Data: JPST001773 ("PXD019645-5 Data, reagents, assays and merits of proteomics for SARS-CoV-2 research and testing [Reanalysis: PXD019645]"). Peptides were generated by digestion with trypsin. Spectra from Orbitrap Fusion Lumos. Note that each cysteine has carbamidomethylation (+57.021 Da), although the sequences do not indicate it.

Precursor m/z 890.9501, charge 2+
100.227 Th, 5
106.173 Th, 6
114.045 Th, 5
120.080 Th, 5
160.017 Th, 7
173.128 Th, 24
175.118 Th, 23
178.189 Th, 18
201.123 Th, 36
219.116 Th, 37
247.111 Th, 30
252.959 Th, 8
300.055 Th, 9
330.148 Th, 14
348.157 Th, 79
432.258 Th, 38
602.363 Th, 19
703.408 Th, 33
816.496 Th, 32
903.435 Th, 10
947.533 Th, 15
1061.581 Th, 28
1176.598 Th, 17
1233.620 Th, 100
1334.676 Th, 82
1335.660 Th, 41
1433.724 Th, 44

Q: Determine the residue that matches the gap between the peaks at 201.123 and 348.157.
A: The residue matching the gap of 147.034 is methionine (M) with oxidation, residue mass 147.035.

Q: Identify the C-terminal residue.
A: Arginine (R)

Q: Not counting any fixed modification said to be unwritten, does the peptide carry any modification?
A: The answer is yes: oxidation on M3.

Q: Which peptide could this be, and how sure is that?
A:
- TVM[Oxidation]VTGDNMLTAVSVAR (99%)

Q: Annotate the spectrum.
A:
y1	175.118
y4	432.258
y6	602.363
y7	703.408
y8	816.496
y9	947.533
y10	1061.581
y11	1176.598
y12	1233.620
y13	1334.676
y14	1433.724
b2	201.123
b3	348.157
b3-H2O	330.148
a2	173.128
int(VM[Oxidation]-CO)	219.116
int(VM[Oxidation])	247.111

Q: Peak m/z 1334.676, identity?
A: The peak at m/z 1334.676 is assigned to y13, which represents the last 13 residues (TGDNMLTAVSVAR), charge 1+.

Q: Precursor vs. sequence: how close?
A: The theoretical value, m/z 890.9502, yields a relative error of -0.1 ppm.